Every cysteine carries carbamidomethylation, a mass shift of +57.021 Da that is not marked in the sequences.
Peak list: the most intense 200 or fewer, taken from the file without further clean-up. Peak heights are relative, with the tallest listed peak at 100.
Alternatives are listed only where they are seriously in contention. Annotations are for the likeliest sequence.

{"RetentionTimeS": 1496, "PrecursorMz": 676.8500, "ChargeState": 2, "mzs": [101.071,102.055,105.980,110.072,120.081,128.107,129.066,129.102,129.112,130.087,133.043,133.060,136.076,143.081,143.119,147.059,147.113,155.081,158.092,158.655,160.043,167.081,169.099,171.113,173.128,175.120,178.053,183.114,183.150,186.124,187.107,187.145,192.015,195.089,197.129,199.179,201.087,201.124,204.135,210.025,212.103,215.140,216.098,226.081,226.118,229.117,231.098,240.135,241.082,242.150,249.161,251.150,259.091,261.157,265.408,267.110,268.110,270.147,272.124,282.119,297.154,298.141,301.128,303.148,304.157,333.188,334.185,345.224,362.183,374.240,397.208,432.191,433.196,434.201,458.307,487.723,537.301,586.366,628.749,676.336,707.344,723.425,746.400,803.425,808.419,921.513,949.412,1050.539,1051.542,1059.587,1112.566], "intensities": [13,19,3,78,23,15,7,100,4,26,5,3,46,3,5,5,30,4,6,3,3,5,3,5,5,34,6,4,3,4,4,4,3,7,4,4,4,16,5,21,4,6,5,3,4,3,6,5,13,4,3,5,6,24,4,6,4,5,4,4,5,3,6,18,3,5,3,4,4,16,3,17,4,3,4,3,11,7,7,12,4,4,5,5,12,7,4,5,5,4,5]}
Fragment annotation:
y1 +K	147.113
y2 +G	204.135
y3 +G	261.157
y4 +L	374.240
y5 +Y	537.301
y8 +AEA	808.419
y9 +I	921.513
y10 +E	1050.539
b2 +[Carbamyl]-MK	303.148
b3 +E	432.191
y1-18	129.102
y1-17	130.087
y2-18	186.124
y2-17	187.107
a1	147.059
int. AEA	272.124
immonium E	102.055
immonium Y	136.076
b3 isotope	433.196
y10 isotope	1051.542
Leading candidate: [Carbamyl]-MKEIAEAYLGGK [99%]
Theoretical neutral mass: 1351.6806 Da; Precursor error: +3.6 ppm; Share of listed intensity explained: 42%; Source protein: Heat shock-related 70 kDa protein 2 (HSPA2, P54652); Organism: Homo sapiens; Measured neutral mass: 1351.685 Da; Order not fixed by the main ion series: M1-K2, A5-A7

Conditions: The sample was prepared from Homo sapiens. The sample: material: ejaculated spermatozoa. Digestion enzyme: trypsin. Fragmentation | HCD.